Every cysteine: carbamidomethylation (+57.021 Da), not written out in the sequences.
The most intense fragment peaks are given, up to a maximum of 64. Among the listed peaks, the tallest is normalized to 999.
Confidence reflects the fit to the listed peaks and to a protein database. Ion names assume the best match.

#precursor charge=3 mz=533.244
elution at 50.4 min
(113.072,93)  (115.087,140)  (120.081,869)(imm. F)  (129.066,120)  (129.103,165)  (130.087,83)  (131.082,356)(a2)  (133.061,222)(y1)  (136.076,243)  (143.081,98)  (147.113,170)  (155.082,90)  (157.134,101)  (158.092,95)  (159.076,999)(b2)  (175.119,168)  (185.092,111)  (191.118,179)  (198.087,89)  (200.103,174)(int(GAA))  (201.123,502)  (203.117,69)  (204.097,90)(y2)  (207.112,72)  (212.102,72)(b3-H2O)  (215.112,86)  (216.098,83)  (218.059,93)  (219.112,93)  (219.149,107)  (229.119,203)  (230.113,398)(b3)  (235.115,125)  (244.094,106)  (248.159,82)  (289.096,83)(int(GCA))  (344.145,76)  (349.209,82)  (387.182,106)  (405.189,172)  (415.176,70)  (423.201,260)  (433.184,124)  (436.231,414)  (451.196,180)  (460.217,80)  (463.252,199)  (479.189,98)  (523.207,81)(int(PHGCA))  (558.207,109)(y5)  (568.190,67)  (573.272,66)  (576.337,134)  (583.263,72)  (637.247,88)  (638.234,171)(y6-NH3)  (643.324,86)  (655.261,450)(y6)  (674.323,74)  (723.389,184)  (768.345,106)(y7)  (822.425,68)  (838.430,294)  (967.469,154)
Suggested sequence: TGAAFSTGHIPHGCAN
P(correct): 0.90
Formula: C67H100N22O22S
Calculated monoisotopic mass: 1596.7103 Da
Residues whose order the peaks leave open: T1-G2, A4-H9, H12-C14

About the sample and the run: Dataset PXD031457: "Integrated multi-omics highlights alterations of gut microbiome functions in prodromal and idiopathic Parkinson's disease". Conditions of this sample: organism: human gut metagenome; material: feces. The proteins underwent trypsin digestion. The spectra were recorded on Q Exactive HF.